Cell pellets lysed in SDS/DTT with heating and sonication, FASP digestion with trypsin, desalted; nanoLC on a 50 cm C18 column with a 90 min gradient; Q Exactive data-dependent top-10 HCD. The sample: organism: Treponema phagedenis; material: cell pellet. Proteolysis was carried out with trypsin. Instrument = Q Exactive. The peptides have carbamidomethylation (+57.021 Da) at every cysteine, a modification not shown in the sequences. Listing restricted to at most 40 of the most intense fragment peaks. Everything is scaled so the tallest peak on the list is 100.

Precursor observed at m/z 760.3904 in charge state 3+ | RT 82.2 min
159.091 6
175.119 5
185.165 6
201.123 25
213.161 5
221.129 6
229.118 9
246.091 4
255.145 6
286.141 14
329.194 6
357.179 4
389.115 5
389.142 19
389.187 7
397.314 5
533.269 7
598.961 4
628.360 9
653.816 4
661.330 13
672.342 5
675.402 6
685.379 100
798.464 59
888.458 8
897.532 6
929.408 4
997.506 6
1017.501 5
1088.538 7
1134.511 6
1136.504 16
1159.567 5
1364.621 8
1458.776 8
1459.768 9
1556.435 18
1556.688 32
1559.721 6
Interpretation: DLGMEFKPDTFTVLGGLWPR (prob. 90%)
Modifications: none; Molecular formula: C106H159N25O29S; Theoretical neutral mass: 2278.1456 Da; Precursor error: +1.6 ppm; Share of listed intensity explained: 59%; Source protein: Urocanate reductase (FUT82_04145, A0A0B7GRK1); Measured neutral mass: 2278.149 Da; Residues the ladder does not order: D1-L2, M4-K7, P8-T10, F11-T12, G16-P19
Fragment annotation: 685.379 (y6), 798.464 (y7), 201.123 (a2), 286.141 (b3), 628.360 (y5), 229.118 (b2), 1459.768 (y13 M+1), 1458.776 (y13), 1364.621 (b12-H2O), 255.145 (y2-NH3), 1134.511 (b10), 897.532 (y8), 185.165 (int. VL-CO), 159.091 (W immonium), 997.506 (y17^2), 175.119 (y1), 213.161 (int. VL)